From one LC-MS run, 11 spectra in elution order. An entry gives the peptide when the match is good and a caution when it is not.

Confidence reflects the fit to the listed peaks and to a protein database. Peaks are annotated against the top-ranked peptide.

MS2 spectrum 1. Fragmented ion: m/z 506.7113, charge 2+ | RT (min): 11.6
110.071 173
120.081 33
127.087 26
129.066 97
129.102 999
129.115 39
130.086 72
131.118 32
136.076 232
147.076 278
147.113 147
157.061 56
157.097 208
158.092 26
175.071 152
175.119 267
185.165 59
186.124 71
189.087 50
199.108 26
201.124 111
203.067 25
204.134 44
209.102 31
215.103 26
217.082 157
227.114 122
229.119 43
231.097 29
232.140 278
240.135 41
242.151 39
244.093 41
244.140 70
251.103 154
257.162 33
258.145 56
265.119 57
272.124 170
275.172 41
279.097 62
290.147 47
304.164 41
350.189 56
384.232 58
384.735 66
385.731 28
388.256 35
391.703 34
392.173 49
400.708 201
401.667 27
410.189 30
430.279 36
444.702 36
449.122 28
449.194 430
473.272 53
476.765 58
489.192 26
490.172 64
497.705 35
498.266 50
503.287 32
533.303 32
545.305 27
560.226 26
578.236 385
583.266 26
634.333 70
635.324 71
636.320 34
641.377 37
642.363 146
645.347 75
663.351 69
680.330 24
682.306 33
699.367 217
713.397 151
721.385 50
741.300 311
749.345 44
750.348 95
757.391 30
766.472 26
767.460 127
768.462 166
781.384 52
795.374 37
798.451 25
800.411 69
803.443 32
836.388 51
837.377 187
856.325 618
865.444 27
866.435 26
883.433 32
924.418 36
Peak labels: 175.119 y1, 392.173 y4, 449.194 y5, 578.236 y6, 741.300 y7, 856.325 y8, 157.097 b2, 272.124 b3, 158.092 y1-NH3, 560.226 y6-H2O, 129.102 a2, 497.705 prec-H2O 2+, 244.093 internal EGG, 129.115 immonium R, 136.076 immonium Y
Sequences that fit:
#1 GVDYEGGGCR | confident, 99%
Mods: none; Source protein: Multifunctional procollagen lysine hydroxylase and glycosyltransferase LH3 (Plod3, Q9R0E1); Location: 686-695; Species: Mus musculus

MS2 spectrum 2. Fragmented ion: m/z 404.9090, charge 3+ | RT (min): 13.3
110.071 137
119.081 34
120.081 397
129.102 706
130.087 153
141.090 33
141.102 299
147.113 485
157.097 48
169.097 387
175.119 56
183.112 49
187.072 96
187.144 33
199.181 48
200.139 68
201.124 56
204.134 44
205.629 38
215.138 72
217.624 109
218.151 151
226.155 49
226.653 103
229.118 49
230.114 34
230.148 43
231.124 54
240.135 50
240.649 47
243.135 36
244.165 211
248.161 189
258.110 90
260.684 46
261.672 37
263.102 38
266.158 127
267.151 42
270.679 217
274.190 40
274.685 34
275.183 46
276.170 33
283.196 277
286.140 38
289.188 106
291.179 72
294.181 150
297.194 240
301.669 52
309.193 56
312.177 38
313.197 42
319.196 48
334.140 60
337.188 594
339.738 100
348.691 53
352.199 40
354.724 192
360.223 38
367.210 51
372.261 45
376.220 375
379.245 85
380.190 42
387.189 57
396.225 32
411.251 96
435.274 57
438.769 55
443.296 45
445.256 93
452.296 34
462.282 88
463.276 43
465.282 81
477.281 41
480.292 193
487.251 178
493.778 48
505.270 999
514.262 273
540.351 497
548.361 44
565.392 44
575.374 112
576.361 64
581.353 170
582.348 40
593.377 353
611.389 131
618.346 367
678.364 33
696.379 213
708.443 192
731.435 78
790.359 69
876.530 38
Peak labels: 147.113 y1, 244.165 y2, 372.261 y3, 443.296 y4, 540.351 y5, 270.679 y5 2+, 611.389 y6, 708.443 y7, 354.724 y7 2+, 876.530 y9, 438.769 y9 2+, 169.097 b2, 337.188 b4, 129.102 y1-H2O, 130.087 y1-NH3, 226.155 y2-H2O, 141.102 a2, 309.193 a4, 240.135 internal APA, 297.194 internal PAK, 465.282 internal PAPAK
Sequences that fit:
#1 PAPAPAPAPAKPK | confident, 99%
Mods: none; Source protein: Myosin light chain 1/3, skeletal muscle isoform (Myl1, P05977); Location: 16-28; Species: Mus musculus; Specificity: one end was not made by the enzyme

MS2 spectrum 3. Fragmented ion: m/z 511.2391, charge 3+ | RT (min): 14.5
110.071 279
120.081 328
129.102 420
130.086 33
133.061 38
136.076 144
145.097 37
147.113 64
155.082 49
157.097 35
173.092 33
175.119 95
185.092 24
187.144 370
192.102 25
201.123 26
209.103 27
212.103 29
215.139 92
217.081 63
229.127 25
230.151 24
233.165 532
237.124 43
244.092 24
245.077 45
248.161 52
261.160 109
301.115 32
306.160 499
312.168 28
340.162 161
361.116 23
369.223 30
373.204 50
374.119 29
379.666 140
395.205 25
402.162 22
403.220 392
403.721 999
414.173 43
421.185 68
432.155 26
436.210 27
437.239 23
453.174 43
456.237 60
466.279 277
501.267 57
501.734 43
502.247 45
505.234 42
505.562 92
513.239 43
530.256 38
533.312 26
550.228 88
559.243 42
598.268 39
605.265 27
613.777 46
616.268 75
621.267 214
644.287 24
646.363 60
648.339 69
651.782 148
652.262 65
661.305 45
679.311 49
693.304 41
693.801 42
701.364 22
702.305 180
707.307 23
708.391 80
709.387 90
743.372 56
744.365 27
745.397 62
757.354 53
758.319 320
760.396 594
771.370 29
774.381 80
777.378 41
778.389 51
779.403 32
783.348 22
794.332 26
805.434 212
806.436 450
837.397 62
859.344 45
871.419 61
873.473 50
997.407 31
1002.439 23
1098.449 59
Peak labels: 175.119 y1, 306.160 y2, 421.185 y3, 550.228 y4, 621.267 y5, 758.319 y6, 379.666 y6 2+, 871.419 y7, 436.210 y7 2+, 1002.439 y8, 501.734 y8 2+, 559.243 y9 2+, 616.268 y10 2+, 651.782 y11 2+, 702.305 y12 2+, 230.151 b2, 530.256 b5, 661.305 b6, 774.381 b7, 613.777 b11 2+, 693.304 y12-H2O 2+, 693.801 y12-NH3 2+, 757.354 b7-NH3, 605.265 b11-NH3 2+, 505.234 prec-H2O 3+, 505.562 prec-NH3 3+, 301.115 internal AND, 361.116 internal NDM, 402.162 internal TAND, 432.155 internal ANDM, 453.174 internal HAEN(deam), 110.071 immonium H
Sequences that fit:
#1 KTANDMIHAEN(deam)MR | confident, 99%
Mods: deamidation on N11; Source protein: Moesin (Msn, P26041); Location: 538-550; Species: Mus musculus

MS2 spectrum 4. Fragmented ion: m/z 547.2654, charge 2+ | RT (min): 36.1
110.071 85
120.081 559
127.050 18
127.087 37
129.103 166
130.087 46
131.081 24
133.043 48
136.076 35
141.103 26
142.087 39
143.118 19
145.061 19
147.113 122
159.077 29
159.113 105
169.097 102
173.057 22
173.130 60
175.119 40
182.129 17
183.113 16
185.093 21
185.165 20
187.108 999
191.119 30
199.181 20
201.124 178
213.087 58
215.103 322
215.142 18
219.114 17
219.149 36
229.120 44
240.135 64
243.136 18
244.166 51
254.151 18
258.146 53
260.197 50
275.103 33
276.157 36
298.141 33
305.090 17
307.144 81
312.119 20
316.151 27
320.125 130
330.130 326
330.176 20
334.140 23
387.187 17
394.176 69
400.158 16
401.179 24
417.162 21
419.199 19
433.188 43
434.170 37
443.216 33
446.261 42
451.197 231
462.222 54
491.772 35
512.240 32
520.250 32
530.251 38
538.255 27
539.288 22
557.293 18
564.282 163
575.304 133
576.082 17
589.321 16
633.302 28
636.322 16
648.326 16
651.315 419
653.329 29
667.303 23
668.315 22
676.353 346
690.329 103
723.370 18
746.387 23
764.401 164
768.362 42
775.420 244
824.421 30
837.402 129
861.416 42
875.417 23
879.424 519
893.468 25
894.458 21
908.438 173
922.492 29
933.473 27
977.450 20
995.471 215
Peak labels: 147.113 y1, 307.144 y2, 394.176 y3, 451.197 y4, 564.282 y5, 651.315 y6, 764.401 y7, 879.424 y8, 215.103 b2, 330.130 b3, 443.216 b4, 530.251 b5, 129.103 y1-H2O, 130.087 y1-NH3, 433.188 y4-H2O, 434.170 y4-NH3, 633.302 y6-H2O, 746.387 y7-H2O, 861.416 y8-H2O, 312.119 b3-H2O, 512.240 b5-H2O, 187.108 a2, 538.255 prec-H2O 2+, 127.050 internal GS-H2O, 145.061 internal GS, 173.130 internal LS-CO, 183.113 internal LS-H2O, 201.124 internal LS, 229.120 internal DL, 240.135 internal SLG-H2O, 258.146 internal SLG, 298.141 internal DLS-H2O, 305.090 internal GSC(cam), 316.151 internal DLS, 133.043 immonium C(cam)
Sequences that fit:
#1 DVDLSLGSC(cam)K | confident, 99%
Mods: carbamidomethylation on C9; Source protein: AHNAK nucleoprotein (Ahnak, E9Q616); Location: 510-519; Species: Mus musculus; Specificity: one end was not made by the enzyme

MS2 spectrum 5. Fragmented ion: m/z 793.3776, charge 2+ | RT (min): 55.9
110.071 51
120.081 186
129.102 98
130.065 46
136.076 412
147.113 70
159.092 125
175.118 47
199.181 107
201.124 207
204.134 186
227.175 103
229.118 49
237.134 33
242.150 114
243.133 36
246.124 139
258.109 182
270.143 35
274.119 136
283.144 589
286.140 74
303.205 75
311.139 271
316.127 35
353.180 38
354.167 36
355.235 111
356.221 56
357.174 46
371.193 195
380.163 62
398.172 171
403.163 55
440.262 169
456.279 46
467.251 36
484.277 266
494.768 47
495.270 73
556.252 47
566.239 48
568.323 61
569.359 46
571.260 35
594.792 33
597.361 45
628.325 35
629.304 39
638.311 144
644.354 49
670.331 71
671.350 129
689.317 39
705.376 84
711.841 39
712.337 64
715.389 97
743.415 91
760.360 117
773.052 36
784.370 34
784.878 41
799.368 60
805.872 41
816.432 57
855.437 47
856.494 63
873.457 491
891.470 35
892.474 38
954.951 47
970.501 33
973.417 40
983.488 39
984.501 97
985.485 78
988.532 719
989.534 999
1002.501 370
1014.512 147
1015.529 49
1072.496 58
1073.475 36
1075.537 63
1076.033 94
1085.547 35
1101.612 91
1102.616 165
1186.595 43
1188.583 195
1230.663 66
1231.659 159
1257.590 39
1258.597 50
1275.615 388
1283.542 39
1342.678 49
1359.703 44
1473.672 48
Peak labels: 147.113 y1, 204.134 y2, 303.205 y3, 440.262 y4, 568.323 y5, 715.389 y6, 816.432 y7, 873.457 y8, 1002.501 y9, 1188.583 y10, 594.792 y10 2+, 1275.615 y11, 638.311 y11 2+, 711.841 y12 2+, 311.139 b2, 398.172 b3, 1283.542 b10, 129.102 y1-H2O, 855.437 y8-H2O, 984.501 y9-H2O, 985.485 y9-NH3, 1257.590 y11-H2O, 1258.597 y11-NH3, 629.304 y11-H2O 2+, 380.163 b3-H2O, 566.239 b4-H2O, 283.144 a2, 784.370 prec-H2O 2+, 237.134 internal HV, 246.124 internal SW-CO, 274.119 internal SW, 316.127 internal WE, 403.163 internal SWE, 110.071 immonium H, 120.081 immonium F, 136.076 immonium Y, 159.092 immonium W, 712.337 y12 2+ 13C, 784.878 prec-H2O 2+ 13C
Sequences that fit:
#1 YFSWEGTFQHVGK | confident, 99%
Mods: none; Source protein: Elongation factor 1-gamma (Eef1g, Q9D8N0); Location: 416-428; Species: Mus musculus; Specificity: one end was not made by the enzyme

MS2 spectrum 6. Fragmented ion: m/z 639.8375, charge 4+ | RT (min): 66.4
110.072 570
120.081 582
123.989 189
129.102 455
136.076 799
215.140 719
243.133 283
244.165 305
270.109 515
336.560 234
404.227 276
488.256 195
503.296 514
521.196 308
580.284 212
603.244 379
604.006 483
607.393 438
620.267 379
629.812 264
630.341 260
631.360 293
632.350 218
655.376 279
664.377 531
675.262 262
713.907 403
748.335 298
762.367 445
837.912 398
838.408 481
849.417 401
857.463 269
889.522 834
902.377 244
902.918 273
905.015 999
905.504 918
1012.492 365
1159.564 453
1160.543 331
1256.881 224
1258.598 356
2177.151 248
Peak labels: 607.393 y5, 889.522 y8, 664.377 y12 2+, 713.907 y13 2+, 905.015 y17 2+, 521.196 b5, 620.267 b6, 748.335 b7, 129.102 y1-H2O, 655.376 y12-H2O 2+, 603.244 b6-NH3, 902.918 b18-NH3 2+, 270.109 internal PGD, 110.072 immonium H, 120.081 immonium F
Sequences that fit:
#1 SN(deam)GNFVQPGDLVLSHTPGQPLHIK | probable, 85%
#2 SNGN(deam)FVQPGDLVLSHTPGQPLHIK | unlikely, 5%
Mods: deamidation on N2; Source protein: Filamin A-interacting protein 1-like (Filip1l, Q6P6L0); Location: 880-903; Species: Mus musculus

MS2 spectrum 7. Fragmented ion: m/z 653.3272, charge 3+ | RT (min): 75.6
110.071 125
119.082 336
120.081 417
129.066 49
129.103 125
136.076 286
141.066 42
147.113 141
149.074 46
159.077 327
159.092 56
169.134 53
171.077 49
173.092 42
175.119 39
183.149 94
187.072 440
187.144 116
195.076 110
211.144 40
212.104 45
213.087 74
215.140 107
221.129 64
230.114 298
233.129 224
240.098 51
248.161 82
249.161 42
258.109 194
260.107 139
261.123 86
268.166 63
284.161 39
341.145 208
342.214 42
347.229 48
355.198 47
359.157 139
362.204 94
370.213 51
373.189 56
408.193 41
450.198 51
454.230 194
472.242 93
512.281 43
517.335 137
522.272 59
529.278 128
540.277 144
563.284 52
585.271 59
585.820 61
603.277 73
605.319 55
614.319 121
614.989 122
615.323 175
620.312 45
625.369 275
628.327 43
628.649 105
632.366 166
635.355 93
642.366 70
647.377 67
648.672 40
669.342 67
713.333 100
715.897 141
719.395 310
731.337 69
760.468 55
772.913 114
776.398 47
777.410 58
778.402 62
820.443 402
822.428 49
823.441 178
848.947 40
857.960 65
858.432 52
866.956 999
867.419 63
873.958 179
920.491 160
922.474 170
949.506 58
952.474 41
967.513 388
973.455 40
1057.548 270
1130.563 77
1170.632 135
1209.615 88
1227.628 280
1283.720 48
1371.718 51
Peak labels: 147.113 y1, 248.161 y2, 347.229 y3, 517.335 y5, 632.366 y6, 719.395 y7, 820.443 y8, 967.513 y9, 1227.628 y11, 614.319 y11 2+, 187.072 b2, 258.109 b3, 359.157 b4, 472.242 b5, 603.277 b6, 731.337 b7, 129.103 y1-H2O, 949.506 y9-H2O, 1209.615 y11-H2O, 669.342 y12-H2O 2+, 240.098 b3-H2O, 341.145 b4-H2O, 454.230 b5-H2O, 585.271 b6-H2O, 713.333 b7-H2O, 973.455 b9-H2O, 159.077 a2, 230.114 a3, 173.092 internal AT, 187.144 internal TI-CO, 215.140 internal TI, 233.129 internal PY-CO, 260.107 internal MQ, 261.123 internal PY, 373.189 internal IMQ, 408.193 internal PYF, 120.081 immonium F, 136.076 immonium Y
Sequences that fit:
#1 DAATIMQPYFTSN(deam)GLVTK | confident, 99%
Mods: deamidation on N13; Source protein: Cytoplasmic dynein 1 heavy chain 1 (Dync1h1, Q9JHU4); Location: 2416-2433; Species: Mus musculus

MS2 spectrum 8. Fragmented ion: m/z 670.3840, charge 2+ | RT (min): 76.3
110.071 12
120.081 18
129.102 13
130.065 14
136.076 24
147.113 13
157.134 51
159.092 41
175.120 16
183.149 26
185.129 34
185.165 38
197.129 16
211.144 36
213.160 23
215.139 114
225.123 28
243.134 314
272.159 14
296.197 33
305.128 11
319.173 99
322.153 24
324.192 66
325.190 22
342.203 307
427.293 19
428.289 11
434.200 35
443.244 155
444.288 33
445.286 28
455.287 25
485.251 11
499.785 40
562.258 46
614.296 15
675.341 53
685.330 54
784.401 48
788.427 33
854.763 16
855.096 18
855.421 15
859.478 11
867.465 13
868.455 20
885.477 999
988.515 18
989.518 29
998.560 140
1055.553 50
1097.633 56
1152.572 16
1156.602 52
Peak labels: 175.120 y1, 319.173 y3, 434.200 y4, 562.258 y5, 675.341 y6, 788.427 y7, 885.477 y8, 443.244 y8 2+, 998.560 y9, 499.785 y9 2+, 1097.633 y10, 243.134 b2, 342.203 b3, 455.287 b4, 867.465 y8-H2O, 868.455 y8-NH3, 225.123 b2-H2O, 324.192 b3-H2O, 215.139 a2, 427.293 a4, 183.149 internal IP-CO, 185.165 internal LV-CO, 211.144 internal IP, 213.160 internal LV
Sequences that fit:
#1 ELVIPLIQN(deam)GSR | confident, 99%
Mods: deamidation on N9; Source protein: G-patch domain and KOW motifs-containing protein (Gpkow, Q56A08); Location: 66-77; Species: Mus musculus

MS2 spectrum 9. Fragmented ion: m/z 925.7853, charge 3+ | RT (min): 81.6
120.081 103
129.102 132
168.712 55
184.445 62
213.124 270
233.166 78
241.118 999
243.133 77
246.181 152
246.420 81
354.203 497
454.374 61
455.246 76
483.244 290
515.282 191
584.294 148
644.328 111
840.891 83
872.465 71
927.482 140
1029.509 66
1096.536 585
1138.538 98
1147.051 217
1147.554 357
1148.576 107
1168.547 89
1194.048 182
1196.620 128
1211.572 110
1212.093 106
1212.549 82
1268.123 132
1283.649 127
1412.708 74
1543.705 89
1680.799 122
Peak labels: 246.181 y2, 515.282 y5, 644.328 y6, 1196.620 y11, 1283.649 y12, 1412.708 y13, 1543.705 y14, 1680.799 y15, 840.891 y15 2+, 1096.536 y20 2+, 1147.051 y21 2+, 1211.572 y22 2+, 1268.123 y23 2+, 241.118 b2, 354.203 b3, 483.244 b4, 584.294 b5, 129.102 y1-H2O, 1138.538 y21-NH3 2+, 213.124 a2, 243.133 internal LE, 1147.554 y21 2+ 13C
Sequences that fit:
#1 (+26)-VDLETPSLDVHMESPDINIEGPDVK | probable, 85%
#2 another sequence or form | unlikely, 15%
Mods: an acetaldehyde adduct on the N-terminus; Source protein: AHNAK nucleoprotein (Ahnak, E9Q616); Location: 4727-4751; Species: Mus musculus

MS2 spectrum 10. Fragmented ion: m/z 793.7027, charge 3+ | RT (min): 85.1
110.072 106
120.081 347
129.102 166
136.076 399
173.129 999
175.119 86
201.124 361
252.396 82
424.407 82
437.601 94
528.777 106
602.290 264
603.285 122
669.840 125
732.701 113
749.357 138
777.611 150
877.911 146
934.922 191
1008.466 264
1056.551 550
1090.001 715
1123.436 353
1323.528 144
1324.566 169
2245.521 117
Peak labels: 175.119 y1, 602.290 y5, 749.357 y6, 1056.551 y9, 528.777 y9 2+, 934.922 y16 2+, 1008.466 y17 2+, 1090.001 y18 2+, 201.124 b2, 1323.528 b11, 173.129 a2, 120.081 immonium F, 136.076 immonium Y
Sequences that fit:
#1 TVYFDFQVGEDPPLFPSENR and a sodium ion in place of a proton (+21.982 Da), position not fixed by the fragments | possible, 40%
#2 another sequence or form | possible, 60%

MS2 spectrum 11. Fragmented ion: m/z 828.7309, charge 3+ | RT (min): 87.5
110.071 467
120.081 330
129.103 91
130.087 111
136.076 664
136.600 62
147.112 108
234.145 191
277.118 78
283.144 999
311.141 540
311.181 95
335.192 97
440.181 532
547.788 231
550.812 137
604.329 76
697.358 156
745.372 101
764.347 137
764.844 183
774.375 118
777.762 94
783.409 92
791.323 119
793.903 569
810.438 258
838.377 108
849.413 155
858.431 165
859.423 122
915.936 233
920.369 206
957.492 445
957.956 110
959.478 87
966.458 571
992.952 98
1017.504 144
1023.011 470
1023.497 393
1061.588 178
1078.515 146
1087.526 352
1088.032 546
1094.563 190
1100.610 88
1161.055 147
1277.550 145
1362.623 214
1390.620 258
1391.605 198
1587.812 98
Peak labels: 147.112 y1, 234.145 y2, 335.192 y3, 697.358 y6, 810.438 y7, 957.492 y8, 1094.563 y9, 547.788 y9 2+, 604.329 y10 2+, 858.431 y14 2+, 915.936 y15 2+, 966.458 y16 2+, 1023.011 y17 2+, 1087.526 y18 2+, 1161.055 y19 2+, 774.375 y19 3+, 311.141 b2, 440.181 b3, 920.369 b7, 1277.550 b10, 1390.620 b11, 764.347 b12 2+, 129.103 y1-H2O, 130.087 y1-NH3, 849.413 y14-H2O 2+, 957.956 y16-NH3 2+, 1078.515 y18-H2O 2+, 992.952 b16-H2O 2+, 283.144 a2, 1362.623 a11, 277.118 internal FE, 110.071 immonium H, 120.081 immonium F, 136.076 immonium Y, 764.844 b12 2+ 13C, 1088.032 y18 2+ 13C
Sequences that fit:
#1 YFEITDEPPYIHFLNTFTSK, carrying a sodium ion in place of a proton (+21.982 Da) at an undetermined site | probable, 90%
Source protein: Coronin-1B (Coro1b, Q9WUM3); Location: 294-313; Species: Mus musculus

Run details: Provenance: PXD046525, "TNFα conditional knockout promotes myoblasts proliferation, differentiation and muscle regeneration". Organism of origin: Mus musculus. Sample conditions: material: primary myoblasts; genotype: floxed control (Tnf flox); time: 2 days differentiation; extract: nuclear protein fraction. Protease: trypsin. The fragmentation method was HCD, and the measurements were made on Orbitrap Exploris 480.